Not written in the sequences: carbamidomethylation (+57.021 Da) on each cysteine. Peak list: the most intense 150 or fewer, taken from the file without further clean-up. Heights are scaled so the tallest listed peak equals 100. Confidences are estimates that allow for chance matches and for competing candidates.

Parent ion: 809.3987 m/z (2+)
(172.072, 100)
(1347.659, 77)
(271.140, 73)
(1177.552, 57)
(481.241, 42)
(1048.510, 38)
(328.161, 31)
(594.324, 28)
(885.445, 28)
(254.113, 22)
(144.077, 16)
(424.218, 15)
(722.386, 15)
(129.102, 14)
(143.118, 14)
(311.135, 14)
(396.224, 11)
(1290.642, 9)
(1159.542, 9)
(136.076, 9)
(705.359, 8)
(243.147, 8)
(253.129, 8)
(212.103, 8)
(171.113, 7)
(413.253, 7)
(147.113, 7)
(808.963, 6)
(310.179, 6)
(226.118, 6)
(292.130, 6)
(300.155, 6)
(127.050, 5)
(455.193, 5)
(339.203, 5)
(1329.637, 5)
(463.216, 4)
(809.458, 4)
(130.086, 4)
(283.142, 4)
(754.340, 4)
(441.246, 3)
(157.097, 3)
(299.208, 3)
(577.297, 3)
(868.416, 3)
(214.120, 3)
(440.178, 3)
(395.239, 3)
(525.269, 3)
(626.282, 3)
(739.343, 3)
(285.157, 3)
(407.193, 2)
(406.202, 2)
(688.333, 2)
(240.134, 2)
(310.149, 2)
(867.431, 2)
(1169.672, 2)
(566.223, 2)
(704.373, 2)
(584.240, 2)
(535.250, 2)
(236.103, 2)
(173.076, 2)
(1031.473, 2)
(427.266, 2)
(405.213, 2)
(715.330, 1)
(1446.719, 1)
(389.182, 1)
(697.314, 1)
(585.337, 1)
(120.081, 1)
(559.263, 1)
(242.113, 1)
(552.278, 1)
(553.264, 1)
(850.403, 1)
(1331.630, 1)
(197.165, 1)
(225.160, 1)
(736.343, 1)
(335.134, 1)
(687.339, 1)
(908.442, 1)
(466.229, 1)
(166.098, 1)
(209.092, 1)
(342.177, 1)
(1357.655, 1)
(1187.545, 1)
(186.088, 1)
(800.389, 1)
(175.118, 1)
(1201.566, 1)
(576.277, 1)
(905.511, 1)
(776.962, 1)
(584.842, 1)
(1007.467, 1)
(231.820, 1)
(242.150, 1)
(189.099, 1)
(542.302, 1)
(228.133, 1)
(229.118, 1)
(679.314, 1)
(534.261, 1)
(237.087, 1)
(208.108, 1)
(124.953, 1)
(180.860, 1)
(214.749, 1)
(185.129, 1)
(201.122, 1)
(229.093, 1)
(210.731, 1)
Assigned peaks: 129.102 (y1-18) | 130.086 (y1-17) | 136.076 (imm. Y) | 143.118 (internal GI-28) | 144.077 (a2) | 147.113 (y1) | 157.097 (internal GV) | 171.113 (internal GI) | 172.072 (b2) | 173.076 (b2 M+1) | 214.120 (internal GVG) | 242.150 (internal QL) | 243.147 (a3) | 253.129 (b3-18) | 254.113 (b3-17) | 271.140 (b3) | 285.157 (internal LGN) | 292.130 (internal YQ) | 300.155 (internal GIE) | 310.149 (b4-18) | 310.179 (y2) | 311.135 (b4-17) | 328.161 (b4) | 335.134 (internal GNY) | 405.213 (internal YQL) | 407.193 (y3-17) | 413.253 (a5) | 424.218 (y3) | 441.246 (b5) | 455.193 (internal YYQ) | 463.216 (internal GIEY) | 481.241 (y4) | 552.278 (b6-18) | 553.264 (b6-17) | 577.297 (y5-17) | 594.324 (y5) | 705.359 (y6-17) | 722.386 (y6) | 800.389 (p-18^2+) | 868.416 (y7-17) | 885.445 (y7) | 1048.510 (y8) | 1159.542 (y9-18) | 1177.552 (y9) | 1290.642 (y10) | 1329.637 (y11-18) | 1347.659 (y11) | 1446.719 (y12)
First choice: NGVGIEYYQLGNYK [almost certain]
Calculated monoisotopic mass: 1616.7835 Da | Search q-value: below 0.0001 | Organism: Nitrososphaera viennensis | Neutral mass: 1616.783 Da

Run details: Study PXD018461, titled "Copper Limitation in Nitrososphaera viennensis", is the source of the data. Organism of origin: Nitrososphaera viennensis EN76. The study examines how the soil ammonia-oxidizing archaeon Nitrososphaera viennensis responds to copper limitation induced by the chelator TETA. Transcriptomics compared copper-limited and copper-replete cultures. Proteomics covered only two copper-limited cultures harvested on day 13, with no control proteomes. The sample: strain: EN76; material: cells; treatment: copper limitation (TETA chelator); time: 13 days; extract: TRIzol protein extract. Proteins were proteolysed with trypsin. These spectra were measured on Q Exactive Plus. Fragment m/z values are singly charged equivalents where a charge could be assigned, and as recorded otherwise.